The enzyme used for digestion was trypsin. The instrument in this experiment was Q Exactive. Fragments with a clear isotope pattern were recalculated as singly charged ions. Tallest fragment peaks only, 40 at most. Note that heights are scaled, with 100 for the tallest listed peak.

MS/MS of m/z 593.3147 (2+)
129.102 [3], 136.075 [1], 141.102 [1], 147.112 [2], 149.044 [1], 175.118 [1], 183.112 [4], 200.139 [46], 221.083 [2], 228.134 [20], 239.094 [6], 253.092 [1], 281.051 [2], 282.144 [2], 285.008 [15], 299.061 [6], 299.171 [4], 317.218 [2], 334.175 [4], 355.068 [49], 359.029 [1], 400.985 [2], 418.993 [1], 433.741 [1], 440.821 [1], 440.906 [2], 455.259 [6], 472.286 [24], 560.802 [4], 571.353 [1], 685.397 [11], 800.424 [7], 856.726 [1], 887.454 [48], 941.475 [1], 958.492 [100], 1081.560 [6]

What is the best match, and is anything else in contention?
1. NIASDNVPLSR - very strong

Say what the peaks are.
y1+: 175.118
a2+: 200.139
b2+: 228.134
b3-NH3+: 282.144
b3+: 299.171
y4-NH3+: 455.259
y4+: 472.286
y5+: 571.353
y6+: 685.397
y7+: 800.424
y8+: 887.454
y9+: 958.492

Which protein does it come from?
Protein SWEETIE (SWEETIE, F4HRS2), residues 4 to 14 (shared; other genes: 2).

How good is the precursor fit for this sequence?
Expected m/z 593.3148; deviation -0.1 ppm.

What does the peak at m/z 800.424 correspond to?
The identity of the m/z 800.424 peak is y7+: the last 7 residues (DNVPLSR), charge 1+.

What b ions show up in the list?
b2 and b3.